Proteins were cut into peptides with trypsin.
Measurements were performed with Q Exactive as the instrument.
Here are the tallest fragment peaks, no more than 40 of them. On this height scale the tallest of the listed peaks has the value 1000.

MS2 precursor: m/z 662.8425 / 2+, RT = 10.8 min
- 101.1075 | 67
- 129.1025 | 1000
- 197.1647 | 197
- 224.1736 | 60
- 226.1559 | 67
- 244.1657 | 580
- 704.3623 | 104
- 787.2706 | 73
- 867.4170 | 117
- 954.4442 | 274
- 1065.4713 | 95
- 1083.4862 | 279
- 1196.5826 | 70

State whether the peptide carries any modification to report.
None.

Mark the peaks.
a1 = 101.1075, y1-H2O = 129.1025, b2-H2O = 224.1736, y2-H2O = 226.1559, y2 = 244.1657, y8 = 704.3623, y9 = 867.4170, y10 = 954.4442, y11-H2O = 1065.4713, y11 = 1083.4862, y12 = 1196.5826

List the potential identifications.
1. KIESYGSASGTPK, probability 0.99

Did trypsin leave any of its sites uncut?
1, on the C-terminal side of K1.

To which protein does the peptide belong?
Peptidyl-prolyl cis-trans isomerase (AFUA_3G07430, Q4WWX5, Aspergillus fumigatus), residues 140 to 152.